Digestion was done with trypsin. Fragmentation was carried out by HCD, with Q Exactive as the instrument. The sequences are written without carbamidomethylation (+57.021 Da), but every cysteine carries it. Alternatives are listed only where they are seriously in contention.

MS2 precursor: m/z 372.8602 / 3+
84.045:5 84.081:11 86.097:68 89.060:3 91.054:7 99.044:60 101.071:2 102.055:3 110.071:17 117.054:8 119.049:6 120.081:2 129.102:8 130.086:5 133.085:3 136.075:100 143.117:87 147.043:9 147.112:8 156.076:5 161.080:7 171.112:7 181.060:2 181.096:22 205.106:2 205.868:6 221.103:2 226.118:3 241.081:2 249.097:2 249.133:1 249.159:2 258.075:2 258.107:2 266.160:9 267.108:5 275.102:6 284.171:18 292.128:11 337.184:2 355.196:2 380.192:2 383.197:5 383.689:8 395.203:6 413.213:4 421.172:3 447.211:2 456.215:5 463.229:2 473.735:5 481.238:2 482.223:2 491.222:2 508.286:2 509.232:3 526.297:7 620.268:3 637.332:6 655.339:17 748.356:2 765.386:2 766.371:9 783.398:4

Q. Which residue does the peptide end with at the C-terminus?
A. K, that is, lysine.

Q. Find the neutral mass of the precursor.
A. The m/z less the proton mass (1.00728), all multiplied by 3, is 1115.559 Da.

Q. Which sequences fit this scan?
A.
1. GLYQELEHK	secure, 99%

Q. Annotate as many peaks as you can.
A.
| m/z | ion |
|---|---|
| 84.045 | immonium E-H2O |
| 84.081 | immonium K-NH3 |
| 86.097 | immonium L/I |
| 101.071 | immonium Q |
| 102.055 | immonium E |
| 110.071 | immonium H |
| 129.102 | y1-H2O |
| 130.086 | y1-NH3 |
| 136.075 | immonium Y |
| 143.117 | a2 |
| 147.112 | y1 |
| 171.112 | b2 |
| 249.097 | internal EH-H2O |
| 258.107 | internal QE |
| 266.160 | y2-H2O |
| 267.108 | internal EH |
| 284.171 | y2 |
| 292.128 | internal YQ |
| 380.192 | internal LEH |
| 383.197 | y6-H2O++ |
| 383.689 | y6-NH3++ |
| 395.203 | y3-H2O |
| 413.213 | y3 |
| 421.172 | internal YQE |
| 473.735 | y7++ |
| 508.286 | y4-H2O |
| 509.232 | internal ELEH |
| 526.297 | y4 |
| 637.332 | y5-H2O |
| 655.339 | y5 |
| 765.386 | y6-H2O |
| 766.371 | y6-NH3 |
| 783.398 | y6 |

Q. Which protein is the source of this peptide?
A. Inactive ADP-ribosyltransferase ARH2 (Adprhl1, Q8BGK2), residues 327 to 335.

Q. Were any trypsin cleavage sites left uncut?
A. No.